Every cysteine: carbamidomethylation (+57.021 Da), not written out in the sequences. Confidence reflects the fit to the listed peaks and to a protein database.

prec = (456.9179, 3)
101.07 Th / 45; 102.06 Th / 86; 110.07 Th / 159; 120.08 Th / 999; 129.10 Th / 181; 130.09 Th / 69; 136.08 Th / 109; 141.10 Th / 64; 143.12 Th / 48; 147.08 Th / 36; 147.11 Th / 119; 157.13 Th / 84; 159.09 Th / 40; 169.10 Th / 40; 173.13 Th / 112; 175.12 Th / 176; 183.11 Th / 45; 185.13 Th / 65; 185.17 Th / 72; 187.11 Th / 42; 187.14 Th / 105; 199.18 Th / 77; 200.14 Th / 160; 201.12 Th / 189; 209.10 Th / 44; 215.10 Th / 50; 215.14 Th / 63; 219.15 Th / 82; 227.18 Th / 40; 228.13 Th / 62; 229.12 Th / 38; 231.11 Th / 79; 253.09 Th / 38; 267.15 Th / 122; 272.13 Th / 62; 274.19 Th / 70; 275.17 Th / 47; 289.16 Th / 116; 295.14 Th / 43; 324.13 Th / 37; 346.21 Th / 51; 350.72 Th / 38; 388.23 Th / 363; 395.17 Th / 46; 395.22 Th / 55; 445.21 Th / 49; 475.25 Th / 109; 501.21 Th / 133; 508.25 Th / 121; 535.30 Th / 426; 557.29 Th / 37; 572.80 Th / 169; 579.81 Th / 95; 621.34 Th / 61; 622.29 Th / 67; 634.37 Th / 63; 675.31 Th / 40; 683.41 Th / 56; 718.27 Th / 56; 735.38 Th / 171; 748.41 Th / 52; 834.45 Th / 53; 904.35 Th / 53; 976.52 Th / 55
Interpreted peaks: y1 = 175.12; y2 = 289.16; y3 = 388.23; y4 = 535.30; y5 = 634.37; y6 = 748.41; y8 = 976.52; y9++ = 557.29; b2 = 185.13; b5 = 508.25; b6 = 621.34; b7 = 735.38; b8 = 834.45; y2-NH3 = 272.13; a2 = 157.13; internal IN-CO = 200.14; internal DI-CO = 201.12; internal AH = 209.10; internal IN = 228.13; internal DI = 229.12; internal HD = 253.09; internal AHD = 324.13; internal VFV = 346.21; internal AAHD = 395.17; imm H = 110.07; imm F = 120.08
Ranked matches:
  IAAHDINVFVNR - 0.99
Modified residues: none; Molecular formula: C61H97N19O17; Theoretical neutral mass: 1367.7310 Da; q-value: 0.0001; Protein: CCT-beta (GL50803_0011397, A8BH31); Position in protein: 277-288; Taxon: Giardia intestinalis; Observed mass: 1367.732 Da; Stretches of unproven order: I1-A2

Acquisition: The sample was taken from Giardia lamblia ATCC 50803. Proteomic comparison of two UV-mutagenesis-derived, in vitro selected metronidazole-resistant Giardia intestinalis lines (M1, M2) and a spontaneous sensitive revertant (M1NR) with their parental line WB-C6, to find changes underlying metronidazole resistance. Four replicates per line were grown without metronidazole; M1 was also grown with 20 µM metronidazole. Conditions of this sample: material: trophozoite cells; medium: TYI-S-33; strain: WB-C6; genotype: parental, metronidazole sensitive. Enzyme: trypsin. Run on Q Exactive Plus, fragmented with HCD.